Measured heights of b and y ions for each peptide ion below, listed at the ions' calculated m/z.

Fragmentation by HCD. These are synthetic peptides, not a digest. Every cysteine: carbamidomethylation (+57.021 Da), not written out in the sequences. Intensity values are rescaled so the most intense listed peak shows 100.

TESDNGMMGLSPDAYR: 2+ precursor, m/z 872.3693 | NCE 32
175.12; 18 y1
231.10; 36 b2
318.13; 6 b3
338.18; 11 y2
409.22; 44 y3
433.16; 5 b4
524.25; 5 y4
547.20; 3 b5
621.30; 57 y5
708.33; 82 y6
735.26; 3 b7
821.42; 20 y7
878.44; 100 y8
1009.48; 82 y9
1140.52; 17 y10
1197.54; 25 y11
1311.58; 11 y12
1426.61; 5 y13
1513.64; 11 y14

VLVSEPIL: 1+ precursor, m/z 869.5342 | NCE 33
213.16; 58 b2
245.19; 15 y2
312.23; 15 b3
342.24; 100 y3
399.26; 5 b4
471.28; 4 y4
528.30; 8 b5
625.36; 4 b6
657.38; 1 y6
738.44; 2 b7

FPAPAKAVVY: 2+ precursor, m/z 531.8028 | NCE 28
182.08; 56 y1
245.13; 53 b2
281.15; 29 y2
316.17; 42 b3
374.22; 28 y7^2
391.73; 19 b8^2
409.74; 7 y8^2
413.22; 2 b4
441.27; 26 b9^2
458.27; 83 y9^2
484.26; 3 b5
579.35; 4 y5
612.35; 6 b6
650.39; 5 y6
683.39; 7 b7
747.44; 100 y7
782.46; 54 b8
818.48; 55 y8
881.52; 40 b9
915.53; 11 y9

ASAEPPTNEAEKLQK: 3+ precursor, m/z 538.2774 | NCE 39
147.11; 21 y1
159.08; 48 b2
230.11; 7 b3
275.17; 19 y2
359.16; 6 b4
388.26; 19 y3
480.26; 5 y8^2
516.35; 18 y4
530.79; 9 y9^2
579.31; 46 y10^2
627.84; 100 y11^2
645.39; 11 y5
716.43; 18 y6
845.47; 11 y7
959.52; 17 y8
1060.56; 16 y9
1157.62; 17 y10
1254.67; 3 y11